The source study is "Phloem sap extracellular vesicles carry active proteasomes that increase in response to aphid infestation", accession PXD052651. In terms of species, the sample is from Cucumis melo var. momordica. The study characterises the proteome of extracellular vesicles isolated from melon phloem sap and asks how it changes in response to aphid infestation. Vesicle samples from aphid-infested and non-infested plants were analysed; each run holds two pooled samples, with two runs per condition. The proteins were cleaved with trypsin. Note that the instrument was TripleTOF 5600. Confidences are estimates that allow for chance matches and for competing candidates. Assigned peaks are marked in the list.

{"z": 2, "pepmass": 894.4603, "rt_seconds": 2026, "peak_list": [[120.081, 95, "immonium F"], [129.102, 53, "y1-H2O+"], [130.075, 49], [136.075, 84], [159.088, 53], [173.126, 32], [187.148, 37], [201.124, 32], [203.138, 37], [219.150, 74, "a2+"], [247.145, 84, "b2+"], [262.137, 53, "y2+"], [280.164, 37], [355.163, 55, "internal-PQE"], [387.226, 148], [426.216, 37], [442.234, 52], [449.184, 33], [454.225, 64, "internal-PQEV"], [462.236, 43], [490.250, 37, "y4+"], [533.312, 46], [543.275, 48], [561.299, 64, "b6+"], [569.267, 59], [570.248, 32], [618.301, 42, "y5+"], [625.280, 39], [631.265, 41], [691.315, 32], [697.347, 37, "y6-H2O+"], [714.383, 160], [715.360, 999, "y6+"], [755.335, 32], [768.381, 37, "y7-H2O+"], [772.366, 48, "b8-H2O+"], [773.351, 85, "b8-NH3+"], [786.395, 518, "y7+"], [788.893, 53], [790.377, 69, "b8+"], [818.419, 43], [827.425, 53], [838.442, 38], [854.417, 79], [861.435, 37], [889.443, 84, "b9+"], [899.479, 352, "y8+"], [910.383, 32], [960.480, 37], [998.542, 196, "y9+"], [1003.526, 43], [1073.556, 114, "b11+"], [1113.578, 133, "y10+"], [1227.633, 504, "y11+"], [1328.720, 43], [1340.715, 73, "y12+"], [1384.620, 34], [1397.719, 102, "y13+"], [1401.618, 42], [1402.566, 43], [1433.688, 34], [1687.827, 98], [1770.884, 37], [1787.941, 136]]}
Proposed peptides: {"VFGSGLNDVLAPQEVDK": 0.99}
PTMs: none; Calculated mass: 1786.9101 Da; Precursor mass error: -2.3 ppm; Explained intensity: 66%; Source protein: 6-phosphogluconate dehydrogenase, decarboxylating (E5676_scaffold169G002140, A0A5A7T840); Position in protein: 332-348; Organism: Cucumis melo; Stretches of unproven order: V1-F2, G3-S4, E14-V15, D16-K17